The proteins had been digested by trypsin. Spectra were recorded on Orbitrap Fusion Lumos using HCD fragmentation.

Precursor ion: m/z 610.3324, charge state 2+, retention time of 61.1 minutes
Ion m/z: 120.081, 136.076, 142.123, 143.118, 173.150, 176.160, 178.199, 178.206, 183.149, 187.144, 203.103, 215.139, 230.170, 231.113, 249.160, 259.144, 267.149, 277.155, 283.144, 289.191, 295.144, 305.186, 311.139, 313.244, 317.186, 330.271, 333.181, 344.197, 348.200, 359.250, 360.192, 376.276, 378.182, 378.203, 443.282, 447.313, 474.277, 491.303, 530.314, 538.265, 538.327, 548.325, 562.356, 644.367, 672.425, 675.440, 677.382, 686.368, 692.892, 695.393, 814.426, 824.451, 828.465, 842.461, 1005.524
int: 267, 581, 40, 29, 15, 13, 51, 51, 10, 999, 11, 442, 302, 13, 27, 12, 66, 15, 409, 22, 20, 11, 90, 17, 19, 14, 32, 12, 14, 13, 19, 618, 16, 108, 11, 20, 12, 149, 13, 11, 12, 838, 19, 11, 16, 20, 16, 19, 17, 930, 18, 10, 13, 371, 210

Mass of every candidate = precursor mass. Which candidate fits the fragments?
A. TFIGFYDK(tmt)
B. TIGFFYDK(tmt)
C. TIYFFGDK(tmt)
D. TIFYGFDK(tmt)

(C)

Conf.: secure
What each peak is:
m/z 120.08: imm F
m/z 136.08: imm Y
m/z 187.14: a2
m/z 215.14: b2
m/z 230.17: whole tag
m/z 249.16: int(IY-CO)
m/z 267.15: int(FF-CO)
m/z 277.16: int(IY)
m/z 283.14: int(YF-CO)
m/z 295.14: int(FF)
m/z 311.14: int(YF)
m/z 348.20: y4++
m/z 359.25: y1-NH3
m/z 360.19: b3-H2O
m/z 376.28: y1
m/z 378.20: b3
m/z 474.28: y2-NH3
m/z 491.30: y2
m/z 530.31: y3-H2O
m/z 548.33: y3
m/z 677.38: y4-H2O
m/z 695.39: y4
m/z 824.45: y5-H2O
m/z 842.46: y5
m/z 1005.52: y6